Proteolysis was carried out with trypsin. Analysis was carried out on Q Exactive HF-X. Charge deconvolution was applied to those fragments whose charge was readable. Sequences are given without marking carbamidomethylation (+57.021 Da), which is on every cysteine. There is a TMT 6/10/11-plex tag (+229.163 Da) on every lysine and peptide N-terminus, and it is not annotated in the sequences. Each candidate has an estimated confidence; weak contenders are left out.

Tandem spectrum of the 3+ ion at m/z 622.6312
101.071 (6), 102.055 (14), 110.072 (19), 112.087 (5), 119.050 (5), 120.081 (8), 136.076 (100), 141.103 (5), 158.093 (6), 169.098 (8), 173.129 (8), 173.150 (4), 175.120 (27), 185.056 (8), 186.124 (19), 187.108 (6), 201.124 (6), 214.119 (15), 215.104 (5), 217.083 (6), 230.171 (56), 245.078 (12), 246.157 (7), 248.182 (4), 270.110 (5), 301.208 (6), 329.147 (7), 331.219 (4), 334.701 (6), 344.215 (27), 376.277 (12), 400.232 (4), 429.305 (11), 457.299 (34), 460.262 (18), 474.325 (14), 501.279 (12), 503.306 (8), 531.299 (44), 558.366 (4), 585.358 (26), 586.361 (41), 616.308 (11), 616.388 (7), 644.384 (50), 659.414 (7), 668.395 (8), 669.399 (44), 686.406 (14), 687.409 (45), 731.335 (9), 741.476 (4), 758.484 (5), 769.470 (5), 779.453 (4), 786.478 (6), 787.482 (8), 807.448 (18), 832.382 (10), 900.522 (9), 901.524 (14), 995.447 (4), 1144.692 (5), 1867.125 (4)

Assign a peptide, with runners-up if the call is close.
{"TEALYYTDDTAM[Oxidation]AR": "almost certain"}

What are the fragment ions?
imm(E) at 102.055, imm(R-NH3) at 112.087, imm(Y) at 136.076, y1-NH3 at 158.093, y1 at 175.120, intact tag at 230.171, y2 at 246.157, b1 at 331.219, y4-CH4SO at 400.232, b2 at 460.262, y5-CH4SO at 501.279, a3 at 503.306, b3 at 531.299, y6-CH4SO at 616.308, a4 at 616.388, b4 at 644.384, y7-CH4SO at 731.335, a5 at 779.453, b5 at 807.448, y8-CH4SO at 832.382, y9-CH4SO at 995.447

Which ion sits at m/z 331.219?
The peak at m/z 331.219 comes from b1, that is, the first residue (T), charge 1+.

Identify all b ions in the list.
b1, b2, b3, b4 and b5.

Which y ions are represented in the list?
y1 and y2.